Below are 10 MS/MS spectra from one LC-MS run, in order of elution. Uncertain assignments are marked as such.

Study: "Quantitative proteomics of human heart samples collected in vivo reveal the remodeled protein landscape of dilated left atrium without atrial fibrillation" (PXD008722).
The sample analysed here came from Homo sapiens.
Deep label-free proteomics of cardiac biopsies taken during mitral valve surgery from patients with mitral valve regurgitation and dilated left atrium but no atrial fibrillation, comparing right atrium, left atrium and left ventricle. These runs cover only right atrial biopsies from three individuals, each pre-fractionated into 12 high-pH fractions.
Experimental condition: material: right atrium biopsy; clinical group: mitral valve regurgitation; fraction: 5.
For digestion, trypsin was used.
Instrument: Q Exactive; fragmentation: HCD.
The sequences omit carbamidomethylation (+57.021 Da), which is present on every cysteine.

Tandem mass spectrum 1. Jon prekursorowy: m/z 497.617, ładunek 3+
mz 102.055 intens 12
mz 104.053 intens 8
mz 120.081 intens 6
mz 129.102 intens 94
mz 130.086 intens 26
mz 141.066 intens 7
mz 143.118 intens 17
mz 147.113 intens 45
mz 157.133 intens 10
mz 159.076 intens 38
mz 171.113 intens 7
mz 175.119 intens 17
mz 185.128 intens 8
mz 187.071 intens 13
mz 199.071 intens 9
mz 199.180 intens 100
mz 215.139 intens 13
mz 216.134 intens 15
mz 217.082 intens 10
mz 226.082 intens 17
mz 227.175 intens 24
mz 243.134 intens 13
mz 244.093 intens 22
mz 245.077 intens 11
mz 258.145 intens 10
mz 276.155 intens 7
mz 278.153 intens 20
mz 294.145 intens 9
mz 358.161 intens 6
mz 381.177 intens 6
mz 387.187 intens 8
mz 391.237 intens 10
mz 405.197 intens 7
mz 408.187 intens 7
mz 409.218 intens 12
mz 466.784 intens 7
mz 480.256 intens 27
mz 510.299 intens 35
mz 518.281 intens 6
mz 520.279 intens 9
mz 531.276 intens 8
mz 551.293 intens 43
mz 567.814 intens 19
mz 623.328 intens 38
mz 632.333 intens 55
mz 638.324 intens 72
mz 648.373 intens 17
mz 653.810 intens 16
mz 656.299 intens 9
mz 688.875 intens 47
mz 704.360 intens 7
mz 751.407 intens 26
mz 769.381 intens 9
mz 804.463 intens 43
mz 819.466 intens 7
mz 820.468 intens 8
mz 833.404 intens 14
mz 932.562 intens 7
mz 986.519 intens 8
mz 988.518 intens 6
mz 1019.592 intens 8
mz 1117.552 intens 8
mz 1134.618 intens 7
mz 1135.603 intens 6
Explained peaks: 147.11 [y1 +K], 278.15 [y2 +M], 391.24 [y3 +L], 520.28 [y4 +E], 648.37 [y5 +K], 804.46 [y7 +GV], 932.56 [y8 +K], 466.78 [y8^2+], 1019.59 [y9 +S], 510.30 [y9^2+], 1134.62 [y10 +D], 567.81 [y10^2+], 632.33 [y11^2+ +E], 688.88 [y12^2+ +L], 227.18 [b2 +LL], 129.10 [y1-H2O], 130.09 [y1-NH3], 623.33 [y11-H2O^2+], 199.18 [a2], 215.14 [internal-LE-CO], 216.13 [internal-SK], 217.08 [internal-ED-CO], 243.13 [internal-LE], 245.08 [internal-ED], 258.15 [internal-KE], 358.16 [internal-LED], 102.06 [imm. E], 104.05 [imm. M]
Sequence: LLEDSKGVKELMK with an M+1 precursor
Estimated probability: 99%
Measured neutral mass: 1489.829 Da (M+1 peak)

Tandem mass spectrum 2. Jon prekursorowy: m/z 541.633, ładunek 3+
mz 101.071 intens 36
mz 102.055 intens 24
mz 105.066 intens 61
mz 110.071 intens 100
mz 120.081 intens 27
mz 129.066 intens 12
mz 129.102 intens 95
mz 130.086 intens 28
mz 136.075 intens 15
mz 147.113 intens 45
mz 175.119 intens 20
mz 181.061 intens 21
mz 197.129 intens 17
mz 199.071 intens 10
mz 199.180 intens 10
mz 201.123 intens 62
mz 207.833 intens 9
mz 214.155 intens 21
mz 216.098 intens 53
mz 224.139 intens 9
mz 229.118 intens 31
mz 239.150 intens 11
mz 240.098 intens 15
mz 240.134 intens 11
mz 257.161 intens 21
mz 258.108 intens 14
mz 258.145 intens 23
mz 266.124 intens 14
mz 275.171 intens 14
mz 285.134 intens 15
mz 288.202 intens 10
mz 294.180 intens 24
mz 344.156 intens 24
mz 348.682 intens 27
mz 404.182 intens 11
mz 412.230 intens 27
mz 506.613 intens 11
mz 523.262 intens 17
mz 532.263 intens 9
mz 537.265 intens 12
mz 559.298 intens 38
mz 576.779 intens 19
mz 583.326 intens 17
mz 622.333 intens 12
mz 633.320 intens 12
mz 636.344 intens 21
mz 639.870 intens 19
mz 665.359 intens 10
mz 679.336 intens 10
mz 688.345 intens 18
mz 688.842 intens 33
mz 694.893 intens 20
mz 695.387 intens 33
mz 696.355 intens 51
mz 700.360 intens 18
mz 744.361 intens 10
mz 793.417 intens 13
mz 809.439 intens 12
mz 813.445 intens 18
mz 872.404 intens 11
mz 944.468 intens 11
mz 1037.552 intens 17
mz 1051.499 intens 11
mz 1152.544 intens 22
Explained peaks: 147.11 [y1 +K], 275.17 [y2 +Q], 412.23 [y3 +H], 559.30 [y4 +F], 696.36 [y5 +H], 348.68 [y5^2+], 809.44 [y6 +I], 1037.55 [y8 +DL], 583.33 [y9^2+ +K], 639.87 [y10^2+ +L], 216.10 [b2 +SQ], 344.16 [b3 +Q], 700.36 [b6 +LKD], 813.45 [b7 +L], 129.10 [y1-H2O], 130.09 [y1-NH3], 257.16 [y2-H2O], 258.15 [y2-NH3], 679.34 [y5-NH3], 694.89 [y11-H2O^2+], 695.39 [y11-NH3^2+], 199.07 [b2-NH3], 665.36 [b11-H2O^2+], 201.12 [internal-DL-CO], 229.12 [internal-DL], 266.12 [internal-HQ], 285.13 [internal-HF], 101.07 [imm. Q], 110.07 [imm. H], 120.08 [imm. F]
Sequence: SQQLKDLIHFHQK with an M+1 precursor
Estimated probability: 99%
Measured neutral mass: 1621.877 Da (M+1 peak)

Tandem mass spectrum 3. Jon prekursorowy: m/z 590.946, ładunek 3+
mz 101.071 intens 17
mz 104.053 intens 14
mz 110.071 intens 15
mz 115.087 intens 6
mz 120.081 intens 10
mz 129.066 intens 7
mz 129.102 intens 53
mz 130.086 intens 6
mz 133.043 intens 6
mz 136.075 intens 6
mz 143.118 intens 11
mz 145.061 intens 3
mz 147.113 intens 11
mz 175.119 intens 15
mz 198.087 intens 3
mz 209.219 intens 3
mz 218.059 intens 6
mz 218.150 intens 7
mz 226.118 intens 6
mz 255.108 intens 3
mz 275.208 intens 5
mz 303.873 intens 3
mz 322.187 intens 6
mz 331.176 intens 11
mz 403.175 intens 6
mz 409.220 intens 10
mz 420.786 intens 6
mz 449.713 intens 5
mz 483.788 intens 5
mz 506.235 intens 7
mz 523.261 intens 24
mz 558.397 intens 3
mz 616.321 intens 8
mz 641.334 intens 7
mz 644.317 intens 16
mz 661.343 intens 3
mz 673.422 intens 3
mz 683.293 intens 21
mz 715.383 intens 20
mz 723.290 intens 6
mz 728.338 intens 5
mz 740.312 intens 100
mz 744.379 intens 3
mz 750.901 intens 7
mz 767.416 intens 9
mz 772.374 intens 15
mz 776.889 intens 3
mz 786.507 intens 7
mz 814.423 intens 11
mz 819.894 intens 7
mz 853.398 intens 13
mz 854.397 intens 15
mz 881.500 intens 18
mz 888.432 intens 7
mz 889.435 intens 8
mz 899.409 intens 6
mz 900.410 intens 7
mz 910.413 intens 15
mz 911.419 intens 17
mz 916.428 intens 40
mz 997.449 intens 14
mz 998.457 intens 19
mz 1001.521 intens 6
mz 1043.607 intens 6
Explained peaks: 175.12 [y1 +R], 322.19 [y2 +F], 409.22 [y3 +S], 523.26 [y4 +N], 683.29 [y5 +C], 740.31 [y6 +G], 853.40 [y7 +L], 910.41 [y8 +G], 997.45 [y9 +S], 403.18 [b3 +MDR], 644.32 [b6 +IGA], 772.37 [b7 +Q], 916.43 [b9 +SG], 506.24 [y4-NH3], 723.29 [y6-NH3], 899.41 [b9-NH3], 449.71 [b9-H2O^2+], 616.32 [a6], 744.38 [a7], 888.43 [a9], 129.07 [internal-GA], 145.06 [internal-SG], 218.06 [internal-GC], 101.07 [imm. Q], 104.05 [imm. M], 120.08 [imm. F], 133.04 [imm. C(cam)], 854.40 [y7 M+1], 889.44 [a9 M+1], 900.41 [b9-NH3 M+1], 911.42 [y8 M+1], 998.46 [y9 M+1]
Sequence: MDRIGAQSGLGCNSFR with an M+2 precursor
Estimated probability: 99%
Measured neutral mass: 1769.816 Da (M+2 peak)

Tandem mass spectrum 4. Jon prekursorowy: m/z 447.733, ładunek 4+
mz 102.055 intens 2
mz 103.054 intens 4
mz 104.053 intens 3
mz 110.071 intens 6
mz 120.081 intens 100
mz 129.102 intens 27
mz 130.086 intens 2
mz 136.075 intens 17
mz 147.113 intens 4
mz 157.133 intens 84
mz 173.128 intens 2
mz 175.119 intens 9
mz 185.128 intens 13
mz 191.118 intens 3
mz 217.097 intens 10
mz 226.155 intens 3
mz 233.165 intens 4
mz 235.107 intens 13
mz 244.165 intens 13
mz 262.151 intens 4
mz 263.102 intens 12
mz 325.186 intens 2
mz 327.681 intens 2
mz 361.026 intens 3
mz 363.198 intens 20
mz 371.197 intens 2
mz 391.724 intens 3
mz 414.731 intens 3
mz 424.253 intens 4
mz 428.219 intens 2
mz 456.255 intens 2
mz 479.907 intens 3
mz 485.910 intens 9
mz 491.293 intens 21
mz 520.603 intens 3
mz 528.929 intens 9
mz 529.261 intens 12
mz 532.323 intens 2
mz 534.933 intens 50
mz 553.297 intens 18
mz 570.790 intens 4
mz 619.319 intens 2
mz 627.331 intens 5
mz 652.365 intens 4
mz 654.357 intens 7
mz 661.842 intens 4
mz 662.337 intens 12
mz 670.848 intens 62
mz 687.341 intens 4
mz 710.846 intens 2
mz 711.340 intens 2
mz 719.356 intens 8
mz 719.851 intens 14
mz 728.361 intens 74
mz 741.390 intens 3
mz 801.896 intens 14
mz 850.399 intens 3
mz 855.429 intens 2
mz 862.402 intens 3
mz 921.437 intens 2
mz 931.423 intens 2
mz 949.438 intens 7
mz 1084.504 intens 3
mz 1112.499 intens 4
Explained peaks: 175.12 [y1 +R], 262.15 [y2 +S], 363.20 [y3 +T], 491.29 [y4 +K], 654.36 [y5 +Y], 327.68 [y5^2+], 741.39 [y6 +S], 371.20 [y6^2+], 855.43 [y7 +N], 428.22 [y7^2+], 570.79 [y9^2+ +RE], 627.33 [y10^2+ +L], 670.85 [y11^2+ +S], 728.36 [y12^2+ +D], 485.91 [y12^3+], 801.90 [y13^2+ +F], 534.93 [y13^3+], 185.13 [b2 +AI], 661.84 [y11-H2O^2+], 662.34 [y11-NH3^2+], 719.36 [y12-H2O^2+], 719.85 [y12-NH3^2+], 157.13 [a2], 235.11 [internal-FD-CO], 263.10 [internal-FD], 102.06 [imm. E], 120.08 [imm. F], 136.08 [imm. Y]
Sequence: AIFDSLRENSYKTSR with an M+1 precursor
Estimated probability: 99%
Measured neutral mass: 1786.903 Da (M+1 peak)

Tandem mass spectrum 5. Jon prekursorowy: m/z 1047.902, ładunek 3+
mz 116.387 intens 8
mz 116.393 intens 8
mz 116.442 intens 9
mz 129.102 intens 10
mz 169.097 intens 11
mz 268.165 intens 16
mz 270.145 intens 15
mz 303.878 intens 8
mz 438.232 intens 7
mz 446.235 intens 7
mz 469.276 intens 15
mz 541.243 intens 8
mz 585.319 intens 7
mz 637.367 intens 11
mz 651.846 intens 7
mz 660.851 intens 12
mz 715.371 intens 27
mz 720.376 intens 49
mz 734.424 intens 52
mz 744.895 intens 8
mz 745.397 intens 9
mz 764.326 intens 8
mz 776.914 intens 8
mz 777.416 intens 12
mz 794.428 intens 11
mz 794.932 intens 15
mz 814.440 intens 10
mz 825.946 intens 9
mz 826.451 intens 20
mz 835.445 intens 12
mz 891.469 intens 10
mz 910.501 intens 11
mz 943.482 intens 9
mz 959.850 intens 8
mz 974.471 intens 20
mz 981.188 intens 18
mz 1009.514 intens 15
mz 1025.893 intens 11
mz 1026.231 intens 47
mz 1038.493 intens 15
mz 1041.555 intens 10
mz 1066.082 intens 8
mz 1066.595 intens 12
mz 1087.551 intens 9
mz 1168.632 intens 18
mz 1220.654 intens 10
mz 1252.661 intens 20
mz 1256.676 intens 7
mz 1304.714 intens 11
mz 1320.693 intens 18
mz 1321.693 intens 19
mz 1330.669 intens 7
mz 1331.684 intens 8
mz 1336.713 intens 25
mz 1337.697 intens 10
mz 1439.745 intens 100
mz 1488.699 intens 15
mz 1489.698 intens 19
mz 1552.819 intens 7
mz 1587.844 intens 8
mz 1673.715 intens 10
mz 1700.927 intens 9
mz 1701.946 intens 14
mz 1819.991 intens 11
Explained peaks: 446.24 [y4], 715.37 [y7 +PAT], 814.44 [y8 +V], 943.48 [y9 +E], 1168.63 [y11 +PK], 1439.75 [y14 +PSS], 720.38 [y14^2+], 1552.82 [y15 +I], 776.91 [y15^2+], 826.45 [y16^2+ +V], 1819.99 [y18 +PA], 910.50 [y18^2+], 1066.08 [y21^2+ +PTL], 469.28 [b5], 637.37 [b7 +PA], 734.42 [b8 +P], 1009.51 [b11 +M[Oxidation]GA], 1320.69 [b14 +PTL], 660.85 [b14^2+], 744.90 [b16^2+ +PA], 1587.84 [b17 +V], 794.43 [b17^2+], 1700.93 [b18 +I], 651.85 [b14-H2O^2+], 1025.89 [precursor-CH4SO^3+], 1041.56 [precursor-NH3^3+], 169.10 [internal-AP], 268.17 [internal-PAV], 270.15 [internal-PAT], 438.23 [internal-PATPA], 541.24 [internal-PAPM[Oxidation]GA], 745.40 [b16^2+ M+1], 777.42 [y15^2+ M+1], 794.93 [b17^2+ M+1], 1026.23 [precursor-CH4SO^3+ M+1], 1321.69 [b14 M+1]
Sequence: KAPATPAPM[Oxidation]GAPTLPAVIPSSPKEVPATPSSR with an M+2 precursor
Estimated probability: 85%
Lower-ranked matches: anything else (confidence 15%)
Measured neutral mass: 3140.684 Da (M+2 peak)

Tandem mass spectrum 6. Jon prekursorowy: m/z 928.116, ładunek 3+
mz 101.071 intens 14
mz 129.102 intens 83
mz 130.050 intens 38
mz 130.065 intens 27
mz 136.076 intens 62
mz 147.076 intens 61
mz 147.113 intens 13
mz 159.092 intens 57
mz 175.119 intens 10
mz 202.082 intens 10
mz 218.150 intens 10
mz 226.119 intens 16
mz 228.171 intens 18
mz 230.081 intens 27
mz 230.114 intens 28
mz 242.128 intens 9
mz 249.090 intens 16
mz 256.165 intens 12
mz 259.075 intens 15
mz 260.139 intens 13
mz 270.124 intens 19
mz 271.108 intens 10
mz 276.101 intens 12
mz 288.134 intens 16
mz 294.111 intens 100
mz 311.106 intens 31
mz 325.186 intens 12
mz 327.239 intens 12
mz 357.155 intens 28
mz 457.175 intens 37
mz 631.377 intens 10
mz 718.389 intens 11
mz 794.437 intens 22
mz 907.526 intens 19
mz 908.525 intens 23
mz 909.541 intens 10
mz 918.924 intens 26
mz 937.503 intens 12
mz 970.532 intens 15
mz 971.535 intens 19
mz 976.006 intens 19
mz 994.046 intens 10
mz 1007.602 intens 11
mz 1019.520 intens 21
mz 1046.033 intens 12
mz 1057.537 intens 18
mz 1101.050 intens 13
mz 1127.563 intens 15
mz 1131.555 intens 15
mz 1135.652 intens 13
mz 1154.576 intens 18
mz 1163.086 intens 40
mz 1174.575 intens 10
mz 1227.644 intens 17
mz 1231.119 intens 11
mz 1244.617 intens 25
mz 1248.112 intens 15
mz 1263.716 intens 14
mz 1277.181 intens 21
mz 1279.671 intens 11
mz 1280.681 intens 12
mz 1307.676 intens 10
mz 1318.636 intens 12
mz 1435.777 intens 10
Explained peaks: 147.08 [y1 +Q], 294.11 [y2 +M[Oxidation]], 457.18 [y3 +Y], 288.13 [b2 +WT], 1307.68 [b11], 1435.78 [b12 +K], 718.39 [b12^2+], 1046.03 [b18^2+], 1127.56 [b19^2+ +Y], 1163.09 [b20^2+ +A], 1244.62 [b21^2+ +Y], 130.05 [y1-NH3], 230.11 [y2-CH4SO], 276.10 [y2-H2O], 270.12 [b2-H2O], 357.16 [b3-H2O], 1154.58 [b20-NH3^2+], 260.14 [a2], 1279.67 [a11], 226.12 [internal-PQ], 311.11 [internal-YM[Oxidation]], 325.19 [internal-PQV], 101.07 [imm. Q], 136.08 [imm. Y], 159.09 [imm. W], 1280.68 [a11 M+1]
Sequence: WTSPQVIKETHKPLGDWSYAYM[Oxidation]Q with an M+1 precursor
Estimated probability: 90%
Measured neutral mass: 2781.326 Da (M+1 peak)

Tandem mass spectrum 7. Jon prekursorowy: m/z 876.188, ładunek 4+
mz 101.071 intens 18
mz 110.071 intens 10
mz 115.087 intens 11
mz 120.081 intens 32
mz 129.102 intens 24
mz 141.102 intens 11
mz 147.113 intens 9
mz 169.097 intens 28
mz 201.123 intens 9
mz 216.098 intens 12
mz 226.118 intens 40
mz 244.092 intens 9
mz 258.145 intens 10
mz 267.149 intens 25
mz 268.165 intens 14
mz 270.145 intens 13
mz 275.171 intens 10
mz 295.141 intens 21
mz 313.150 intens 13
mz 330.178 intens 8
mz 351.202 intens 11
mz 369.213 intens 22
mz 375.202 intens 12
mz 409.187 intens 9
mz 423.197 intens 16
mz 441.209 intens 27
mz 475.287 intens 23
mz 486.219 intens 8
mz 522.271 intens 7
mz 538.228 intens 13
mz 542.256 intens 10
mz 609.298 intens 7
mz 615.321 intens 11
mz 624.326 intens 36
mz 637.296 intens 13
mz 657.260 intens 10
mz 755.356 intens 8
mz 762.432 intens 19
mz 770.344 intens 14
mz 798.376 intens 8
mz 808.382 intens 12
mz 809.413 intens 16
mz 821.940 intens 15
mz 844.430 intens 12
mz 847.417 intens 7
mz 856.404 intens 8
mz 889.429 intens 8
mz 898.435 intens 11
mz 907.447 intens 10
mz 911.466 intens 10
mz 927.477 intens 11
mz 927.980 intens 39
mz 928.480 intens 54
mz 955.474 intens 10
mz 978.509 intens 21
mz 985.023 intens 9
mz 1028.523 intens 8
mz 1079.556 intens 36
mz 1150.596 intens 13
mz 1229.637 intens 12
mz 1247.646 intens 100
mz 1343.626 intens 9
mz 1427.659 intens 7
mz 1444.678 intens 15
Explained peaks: 147.11 [y1 +K], 275.17 [y2 +Q], 475.29 [y4 +TV], 762.43 [y7 +STV], 978.51 [y9 +TD], 1079.56 [y10 +T], 1150.60 [y11 +A], 1247.65 [y12 +P], 624.33 [y12^2+], 844.43 [y16^2+], 1028.52 [y20^2+], 295.14 [b2 +FF], 409.19 [b3 +N], 538.23 [b4 +E], 637.30 [b5 +V], 1343.63 [b11], 1444.68 [b12 +T], 955.47 [b17^2+], 129.10 [y1-H2O], 258.15 [y2-NH3], 1229.64 [y12-H2O], 615.32 [y12-H2O^2+], 798.38 [b14-NH3^2+], 847.42 [b15-H2O^2+], 898.44 [b16-NH3^2+], 267.15 [a2], 609.30 [a5], 141.10 [internal-PA-CO], 169.10 [internal-PA], 201.12 [internal-VT], 216.10 [internal-QS], 226.12 [internal-PQ], 244.09 [internal-NE], 268.17 [internal-PAV], 270.15 [internal-TPA], 313.15 [internal-PQS], 369.21 [internal-TPAV], 441.21 [internal-PQSQ], 486.22 [internal-PATTD], 101.07 [imm. Q], 120.08 [imm. F]
Sequence: FFNEVFKDSTQTPAVTPQSQPATTDSTVTVQK with an M+2 precursor
Estimated probability: 99%
Measured neutral mass: 3500.723 Da (M+2 peak)

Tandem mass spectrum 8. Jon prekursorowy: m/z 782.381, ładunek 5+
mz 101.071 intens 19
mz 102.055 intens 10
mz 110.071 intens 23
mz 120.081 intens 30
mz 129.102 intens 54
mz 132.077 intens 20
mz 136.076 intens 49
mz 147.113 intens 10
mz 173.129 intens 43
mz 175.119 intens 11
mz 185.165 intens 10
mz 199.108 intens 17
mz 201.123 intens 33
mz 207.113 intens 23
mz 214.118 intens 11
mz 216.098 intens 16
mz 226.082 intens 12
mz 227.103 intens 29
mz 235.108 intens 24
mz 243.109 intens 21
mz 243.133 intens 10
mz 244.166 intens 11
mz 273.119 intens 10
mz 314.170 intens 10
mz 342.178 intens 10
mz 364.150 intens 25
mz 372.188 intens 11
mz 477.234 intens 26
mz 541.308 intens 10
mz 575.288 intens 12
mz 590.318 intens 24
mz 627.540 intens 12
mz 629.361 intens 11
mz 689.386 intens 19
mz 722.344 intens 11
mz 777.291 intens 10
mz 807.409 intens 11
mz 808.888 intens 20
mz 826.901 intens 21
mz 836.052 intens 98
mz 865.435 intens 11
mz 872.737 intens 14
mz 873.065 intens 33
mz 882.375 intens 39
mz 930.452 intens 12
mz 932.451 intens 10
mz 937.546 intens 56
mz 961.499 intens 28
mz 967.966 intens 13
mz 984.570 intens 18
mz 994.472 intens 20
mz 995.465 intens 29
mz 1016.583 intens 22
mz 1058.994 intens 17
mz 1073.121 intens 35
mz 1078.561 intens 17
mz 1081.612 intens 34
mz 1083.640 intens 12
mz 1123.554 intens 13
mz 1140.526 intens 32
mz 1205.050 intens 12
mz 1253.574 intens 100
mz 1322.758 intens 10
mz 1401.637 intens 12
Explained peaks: 175.12 [y1 +R], 722.34 [y6], 882.38 [y7 +C], 995.47 [y8 +I], 1123.55 [y9 +K], 1401.64 [y11 +YD], 808.89 [y13^2+ +SK], 865.44 [y14^2+ +I], 994.47 [y16^2+ +EE], 1058.99 [y17^2+ +E], 1140.53 [y18^2+ +Y], 1205.05 [y19^2+ +E], 1253.57 [y20^2+ +P], 836.05 [y20^3+], 235.11 [b2 +YA], 364.15 [b3 +E], 477.23 [b4 +L], 590.32 [b5 +L], 689.39 [b6 +V], 961.50 [b9 +SQG], 575.29 [y5-H2O], 207.11 [a2], 173.13 [internal-IS-CO], 199.11 [internal-PE-CO], 201.12 [internal-IS], 214.12 [internal-VN], 216.10 [internal-SQ], 227.10 [internal-PE], 243.11 [internal-NQ], 243.13 [internal-EL], 273.12 [internal-SQG], 314.17 [internal-AEL], 342.18 [internal-VNQ], 372.19 [internal-VSQG], 777.29 [internal-PEYEEE], 101.07 [imm. Q], 102.06 [imm. E], 120.08 [imm. F], 136.08 [imm. Y]
Sequence: YAELLVSQGVVNQPEYEEEISKYDKICEEAFAR with an M+1 precursor
Estimated probability: 90%
Lower-ranked matches: YAELLVSQGVVN[Deamidated]QPEYEEEISKYDKICEEAFAR (confidence 5%)
Measured neutral mass: 3906.869 Da (M+1 peak)

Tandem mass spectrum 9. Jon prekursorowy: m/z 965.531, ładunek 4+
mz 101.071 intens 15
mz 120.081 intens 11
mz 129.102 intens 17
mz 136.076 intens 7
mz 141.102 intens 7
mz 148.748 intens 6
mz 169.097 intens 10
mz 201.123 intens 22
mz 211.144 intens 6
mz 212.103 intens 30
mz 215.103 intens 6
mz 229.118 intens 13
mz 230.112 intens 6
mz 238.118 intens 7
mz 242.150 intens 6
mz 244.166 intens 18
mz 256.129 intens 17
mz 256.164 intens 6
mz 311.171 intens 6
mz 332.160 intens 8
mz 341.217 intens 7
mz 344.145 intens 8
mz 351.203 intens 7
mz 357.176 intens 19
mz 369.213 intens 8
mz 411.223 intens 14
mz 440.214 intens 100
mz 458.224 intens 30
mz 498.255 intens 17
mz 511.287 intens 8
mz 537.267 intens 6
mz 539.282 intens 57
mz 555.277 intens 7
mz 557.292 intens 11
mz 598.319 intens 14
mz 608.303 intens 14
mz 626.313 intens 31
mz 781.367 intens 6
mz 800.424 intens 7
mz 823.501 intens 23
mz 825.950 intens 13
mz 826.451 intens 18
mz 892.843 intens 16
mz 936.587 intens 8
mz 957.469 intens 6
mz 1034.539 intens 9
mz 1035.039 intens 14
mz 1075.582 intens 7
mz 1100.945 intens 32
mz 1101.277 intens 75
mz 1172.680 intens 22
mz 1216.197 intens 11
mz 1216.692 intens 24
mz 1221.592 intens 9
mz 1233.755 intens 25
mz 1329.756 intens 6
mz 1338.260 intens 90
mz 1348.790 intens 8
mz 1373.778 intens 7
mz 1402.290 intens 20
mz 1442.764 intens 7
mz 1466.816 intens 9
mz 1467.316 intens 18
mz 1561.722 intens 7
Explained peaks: 244.17 [y2 +PK], 823.50 [y8], 936.59 [y9 +L], 1233.76 [y12 +PTV], 1348.79 [y13 +D], 1172.68 [y23^2+], 1216.20 [y24^2+ +S], 1338.26 [y26^2+ +PF], 1373.78 [y27^2+ +A], 1402.29 [y28^2+ +G], 1466.82 [y29^2+ +E], 1100.95 [y33^3+], 229.12 [b2 +DL], 357.18 [b3 +Q], 458.22 [b4 +T], 557.29 [b5 +V], 129.10 [y1-H2O], 369.21 [y4-NH3], 1329.76 [y26-NH3^2+], 440.21 [b4-H2O], 539.28 [b5-H2O], 201.12 [a2], 141.10 [internal-PA-CO], 169.10 [internal-PA], 211.14 [internal-LP], 212.10 [internal-QT-H2O], 230.11 [internal-QT], 238.12 [internal-PAS-H2O], 242.15 [internal-LQ], 256.13 [internal-PAS], 332.16 [internal-PFS], 341.22 [internal-LVQ], 498.26 [internal-PASLE], 555.28 [internal-PASLEG], 101.07 [imm. Q], 120.08 [imm. F], 1101.28 [y33^3+ M+1], 1216.69 [y24^2+ M+1], 1467.32 [y29^2+ M+1]
Sequence: DLQTVPASLEGAPFSPAQAGLTTKKDPTVLPLVQAAPK with an M+2 precursor
Estimated probability: 90%
Measured neutral mass: 3858.095 Da (M+2 peak)

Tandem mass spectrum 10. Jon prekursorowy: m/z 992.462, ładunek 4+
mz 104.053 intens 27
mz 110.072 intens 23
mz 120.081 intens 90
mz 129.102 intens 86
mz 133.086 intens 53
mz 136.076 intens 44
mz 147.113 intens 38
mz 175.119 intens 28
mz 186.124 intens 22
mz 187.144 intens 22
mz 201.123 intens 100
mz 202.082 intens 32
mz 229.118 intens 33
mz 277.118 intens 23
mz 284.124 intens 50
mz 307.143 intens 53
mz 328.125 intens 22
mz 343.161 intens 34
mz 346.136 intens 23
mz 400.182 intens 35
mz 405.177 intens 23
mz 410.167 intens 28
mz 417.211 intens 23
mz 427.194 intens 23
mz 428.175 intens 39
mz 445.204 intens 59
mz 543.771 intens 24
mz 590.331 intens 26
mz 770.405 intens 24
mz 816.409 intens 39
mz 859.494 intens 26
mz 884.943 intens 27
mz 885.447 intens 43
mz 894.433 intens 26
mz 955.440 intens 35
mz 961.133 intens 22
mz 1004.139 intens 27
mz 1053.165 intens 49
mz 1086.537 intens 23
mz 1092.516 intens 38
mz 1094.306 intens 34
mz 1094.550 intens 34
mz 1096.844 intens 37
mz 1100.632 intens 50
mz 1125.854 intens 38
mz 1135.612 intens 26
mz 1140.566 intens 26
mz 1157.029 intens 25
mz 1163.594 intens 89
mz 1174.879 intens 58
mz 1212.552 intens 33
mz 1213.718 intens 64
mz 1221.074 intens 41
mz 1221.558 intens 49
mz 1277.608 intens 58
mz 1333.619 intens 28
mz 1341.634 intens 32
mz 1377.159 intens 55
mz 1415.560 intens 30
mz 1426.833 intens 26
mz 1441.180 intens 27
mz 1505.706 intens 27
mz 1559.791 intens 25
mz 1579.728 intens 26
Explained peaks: 147.11 [y1 +K], 307.14 [y2 +C], 590.33 [y5 +GII], 1086.54 [y9], 543.77 [y9^2+], 1092.52 [y18^2+], 1157.03 [y19^2+ +E], 1221.07 [y20^2+ +Q], 1277.61 [y21^2+ +I], 1341.63 [y22^2+ +Q], 1377.16 [y23^2+ +A], 1441.18 [y24^2+ +Q], 961.13 [y24^3+], 1505.71 [y25^2+ +E], 1004.14 [y25^3+], 1053.17 [y26^3+ +F], 1096.84 [y27^3+ +M], 1125.85 [y28^3+ +S], 1174.88 [y29^3+ +F], 346.14 [b4], 445.20 [b5 +V], 129.10 [y1-H2O], 1212.55 [y20-NH3^2+], 328.13 [b4-H2O], 427.19 [b5-H2O], 428.18 [b5-NH3], 417.21 [a5], 201.12 [internal-ID-CO], 202.08 [internal-SN], 229.12 [internal-ID], 277.12 [internal-FE], 405.18 [internal-FEQ], 104.05 [imm. M], 120.08 [imm. F]
Sequence: GSSNVFSMFEQAQIQEFKEAFSCIDQN[Ammonia-loss]RDGIICK
Estimated probability: 55%
Lower-ranked matches: GSSNVFSMFEQAQIQEFKEAFSCIDQ[Ammonia-loss]NRDGIICK (confidence 20%); anything else (confidence 25%)
Measured neutral mass: 3965.819 Da